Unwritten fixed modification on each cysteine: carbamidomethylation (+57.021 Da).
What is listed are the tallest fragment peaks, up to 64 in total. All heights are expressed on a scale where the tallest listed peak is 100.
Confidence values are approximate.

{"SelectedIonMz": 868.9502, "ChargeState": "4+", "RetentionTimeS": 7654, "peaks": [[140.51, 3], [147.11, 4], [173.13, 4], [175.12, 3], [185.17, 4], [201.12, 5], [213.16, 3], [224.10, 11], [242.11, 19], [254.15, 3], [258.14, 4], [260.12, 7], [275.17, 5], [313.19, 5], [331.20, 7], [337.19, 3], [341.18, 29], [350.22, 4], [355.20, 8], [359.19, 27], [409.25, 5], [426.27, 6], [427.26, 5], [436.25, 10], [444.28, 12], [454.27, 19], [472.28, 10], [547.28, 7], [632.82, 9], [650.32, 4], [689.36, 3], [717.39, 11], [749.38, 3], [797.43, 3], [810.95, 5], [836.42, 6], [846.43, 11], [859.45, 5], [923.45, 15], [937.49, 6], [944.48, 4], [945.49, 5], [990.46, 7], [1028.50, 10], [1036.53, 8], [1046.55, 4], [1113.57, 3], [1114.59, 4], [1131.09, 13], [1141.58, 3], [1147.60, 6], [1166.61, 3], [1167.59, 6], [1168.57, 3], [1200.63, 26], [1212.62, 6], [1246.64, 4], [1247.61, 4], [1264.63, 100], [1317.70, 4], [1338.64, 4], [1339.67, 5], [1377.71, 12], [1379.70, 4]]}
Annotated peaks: y1 147.11, y2 275.17, y5 547.28, y7 717.39, y7^2 359.19, y8 846.43, y9 945.49, y10 1046.55, y11 1147.60, y12 1246.64, y13 1317.70, y21^2 1131.09, y22^2 1166.61, b2 213.16, b3 350.22, b7 797.43, b9 1028.50, b10 1141.58, b11 1212.62, b23^2 1264.63, y2-17 258.14, y18-17^2 937.49, a2 185.17, int SL-28 173.13, int SL 201.12
ID: IVHFSVNACLAPICSLHHVAVTTVEGIGNTQK (high, 99%)
Molecular formula: C152H246N44O45S2; Calculated monoisotopic mass: 3471.7755 Da; Explained intensity: 46%; Bonds covered: 16 of 31; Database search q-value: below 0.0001; Protein's organism: Rattus norvegicus; Precursor neutral mass: 3471.772 Da
Probable co-eluting peptide: GTTVLPMLSSVM[Oxidation]LDQK [z=2] - b3 260.12, b5 472.28, y5 650.32, y6 749.38, y7 836.42, y8 923.45, y9 1036.53, y12 1377.71

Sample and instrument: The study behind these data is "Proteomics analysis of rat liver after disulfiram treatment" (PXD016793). The sample was prepared from Rattus norvegicus. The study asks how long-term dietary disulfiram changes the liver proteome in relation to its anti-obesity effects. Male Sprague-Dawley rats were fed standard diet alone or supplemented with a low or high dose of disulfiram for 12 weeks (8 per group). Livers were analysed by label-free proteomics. Sample details: strain: Sprague-Dawley; material: liver; treatment: disulfiram; dose: 100 mg/kg body weight; medium: standard diet; time: 12 weeks. The protein sample was treated with trypsin for digestion. The instrument was Q Exactive, and the fragmentation method was HCD.